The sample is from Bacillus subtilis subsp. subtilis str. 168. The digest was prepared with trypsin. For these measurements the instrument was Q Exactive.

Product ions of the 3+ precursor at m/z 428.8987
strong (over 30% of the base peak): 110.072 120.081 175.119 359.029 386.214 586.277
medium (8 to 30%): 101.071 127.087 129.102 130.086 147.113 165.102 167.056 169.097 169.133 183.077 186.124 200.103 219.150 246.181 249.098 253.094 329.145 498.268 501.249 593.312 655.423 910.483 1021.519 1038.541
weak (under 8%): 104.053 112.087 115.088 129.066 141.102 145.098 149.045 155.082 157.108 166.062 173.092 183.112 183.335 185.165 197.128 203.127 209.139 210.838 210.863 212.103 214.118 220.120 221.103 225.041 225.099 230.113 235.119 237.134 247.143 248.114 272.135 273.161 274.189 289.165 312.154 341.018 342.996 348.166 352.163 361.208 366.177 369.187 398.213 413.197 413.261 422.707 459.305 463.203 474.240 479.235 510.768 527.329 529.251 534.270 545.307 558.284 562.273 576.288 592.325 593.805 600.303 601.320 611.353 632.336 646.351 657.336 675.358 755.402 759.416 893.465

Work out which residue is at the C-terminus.
Arginine, written R.

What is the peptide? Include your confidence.
VFQHVEDRVR
Assignment confidence: 99%

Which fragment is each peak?
ion	m/z
immonium Q	101.071
immonium H	110.072
immonium R-NH3	112.087
immonium F	120.081
y1-H2O	157.108
y1	175.119
a2	219.150
b2	247.143
y4++	273.161
y2	274.189
internal-HVE-H2O	348.166
internal-HVE	366.177
y3-NH3	413.261
y8-H2O++	510.768
y9++	593.312
y5-NH3	657.336
y7-NH3	893.465
y7	910.483
y8-NH3	1021.519
y8	1038.541

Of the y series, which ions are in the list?
y1, y2, y4, y7, y8 and y9.

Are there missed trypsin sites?
missed=1; after R8.